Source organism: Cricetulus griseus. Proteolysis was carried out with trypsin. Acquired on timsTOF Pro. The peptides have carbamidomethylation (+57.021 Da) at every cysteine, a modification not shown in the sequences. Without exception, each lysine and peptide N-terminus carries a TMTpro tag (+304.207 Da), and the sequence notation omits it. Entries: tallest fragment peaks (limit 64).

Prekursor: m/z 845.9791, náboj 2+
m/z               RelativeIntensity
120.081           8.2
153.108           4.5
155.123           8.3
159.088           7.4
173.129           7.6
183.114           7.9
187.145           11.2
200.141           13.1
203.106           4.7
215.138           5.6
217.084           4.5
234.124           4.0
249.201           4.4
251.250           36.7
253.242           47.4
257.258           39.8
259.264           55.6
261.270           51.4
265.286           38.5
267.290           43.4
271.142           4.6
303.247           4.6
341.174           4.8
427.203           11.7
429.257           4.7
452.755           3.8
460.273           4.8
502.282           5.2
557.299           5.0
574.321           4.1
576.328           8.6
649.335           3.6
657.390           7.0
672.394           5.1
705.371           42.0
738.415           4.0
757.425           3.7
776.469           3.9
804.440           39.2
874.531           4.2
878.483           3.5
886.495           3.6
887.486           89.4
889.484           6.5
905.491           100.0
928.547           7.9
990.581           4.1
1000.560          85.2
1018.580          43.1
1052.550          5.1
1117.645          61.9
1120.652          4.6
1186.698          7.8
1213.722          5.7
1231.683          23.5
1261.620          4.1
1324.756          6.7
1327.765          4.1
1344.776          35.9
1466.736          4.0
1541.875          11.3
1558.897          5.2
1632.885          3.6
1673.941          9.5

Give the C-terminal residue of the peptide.
N, asparagine.

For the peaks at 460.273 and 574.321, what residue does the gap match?
Gap 114.048: asparagine (N), residue mass 114.043.

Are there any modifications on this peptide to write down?
None.

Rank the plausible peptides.
* GVDEVTIVNILTN [high]

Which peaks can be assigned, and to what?
905.491 = b(6), 887.486 = b(6)-H2O, 1000.560 = b(7)-H2O, 1117.645 = b(8), 1018.580 = b(7), 705.371 = b(4), 804.440 = b(5), 1344.776 = b(10), 1231.683 = b(9), 1541.875 = b(12)-NH3, 187.145 = internal TI-CO, 576.328 = b(3), 215.138 = internal TI, 1558.897 = b(12), 557.299 = y(5)-NH3, 460.273 = y(4), 217.084 = y(2)-NH3, 990.581 = a(7), 1327.765 = b(10)-NH3, 574.321 = y(5)

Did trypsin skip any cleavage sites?
No site was missed.

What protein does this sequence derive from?
Annexin (Anxa2, A0A8C2QG32), residues 50 to 62 (not unique: other genes encoding it, 1).